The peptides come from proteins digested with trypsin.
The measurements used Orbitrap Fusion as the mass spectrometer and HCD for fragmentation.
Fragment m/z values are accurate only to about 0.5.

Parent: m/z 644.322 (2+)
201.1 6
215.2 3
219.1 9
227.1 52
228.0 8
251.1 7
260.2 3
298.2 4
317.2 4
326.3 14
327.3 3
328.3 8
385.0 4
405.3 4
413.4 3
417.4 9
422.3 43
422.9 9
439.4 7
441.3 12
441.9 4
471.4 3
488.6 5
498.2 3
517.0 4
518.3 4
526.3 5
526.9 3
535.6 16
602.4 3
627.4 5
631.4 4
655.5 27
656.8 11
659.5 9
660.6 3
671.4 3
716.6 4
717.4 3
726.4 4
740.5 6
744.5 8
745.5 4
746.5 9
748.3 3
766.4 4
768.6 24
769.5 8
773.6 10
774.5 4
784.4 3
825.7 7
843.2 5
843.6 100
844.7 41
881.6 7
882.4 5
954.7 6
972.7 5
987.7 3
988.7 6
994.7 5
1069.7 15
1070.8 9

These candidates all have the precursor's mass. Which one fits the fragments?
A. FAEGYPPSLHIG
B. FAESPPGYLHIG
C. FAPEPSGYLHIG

Best fit: C
Matching the b and y ions to the spectrum gives 8 for A, 7 for B and 11 for C.

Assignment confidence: 99%
Explained peaks: [(843.6, "y8"), (422.3, "y8^2"), (844.7, "y8 iso1"), (535.6, "y10^2"), (1069.7, "y10"), (326.3, "y3"), (219.1, "b2"), (1070.8, "y10 iso1"), (746.5, "y7"), (417.4, "a4"), (659.5, "y6"), (439.4, "y4"), (954.7, "y9-H2O"), (972.7, "y9"), (298.2, "b3-H2O"), (602.4, "y5"), (660.6, "y6 iso1")]